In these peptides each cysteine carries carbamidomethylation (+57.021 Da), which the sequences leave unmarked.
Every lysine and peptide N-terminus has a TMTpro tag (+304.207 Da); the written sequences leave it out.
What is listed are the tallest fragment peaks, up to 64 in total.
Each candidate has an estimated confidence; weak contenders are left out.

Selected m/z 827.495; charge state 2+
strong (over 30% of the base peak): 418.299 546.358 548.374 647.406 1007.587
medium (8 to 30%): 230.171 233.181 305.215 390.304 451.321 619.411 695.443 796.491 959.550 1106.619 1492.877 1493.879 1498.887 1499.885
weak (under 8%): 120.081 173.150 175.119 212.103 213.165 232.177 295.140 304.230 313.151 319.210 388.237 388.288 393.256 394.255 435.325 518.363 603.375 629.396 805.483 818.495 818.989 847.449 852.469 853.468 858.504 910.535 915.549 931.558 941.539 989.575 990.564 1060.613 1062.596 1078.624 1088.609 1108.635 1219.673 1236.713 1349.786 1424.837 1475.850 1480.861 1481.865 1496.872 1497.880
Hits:
1. LQTPNTFPK: secure, 99%
Mods: only the fixed ones
Molecular formula: C64[13C]14H126N14[15N]4O20
Calculated mass: 1652.9747 Da
Explained intensity: 70%
Bonds covered: 8 of 8
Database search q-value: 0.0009
Taxon: Homo sapiens
Neutral mass: 1652.975 Da
Identified fragments: imm. F 120.08, internal-PN 212.10, internal-TPN-H2O 295.14, whole tag 305.22, internal-TPN 313.15, a1 390.30, b1 418.30, y1 451.32, a2 518.36, b2 546.36, y2 548.37, a3 619.41, b3-H2O 629.40, b3 647.41, y3 695.44, y4 796.49, precursor-H2O++ 818.50, precursor-NH3++ 818.99, b5 858.50, y5 910.54, a6 931.56, b6-H2O 941.54, b6 959.55, y6-H2O 989.58, y6-NH3 990.56, y6 1007.59, a7 1078.62, b7-H2O 1088.61, b7 1106.62, y7 1108.64, y8-NH3 1219.67

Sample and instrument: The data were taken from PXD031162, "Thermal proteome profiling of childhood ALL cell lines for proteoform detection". The sample was prepared from Homo sapiens. Conditions of this sample: material: cells; health: childhood B cell precursor acute lymphoblastic leukemia; extract: soluble protein after heat treatment; fraction: 56. Proteins were digested with trypsin. These are HCD spectra acquired on Q Exactive HF.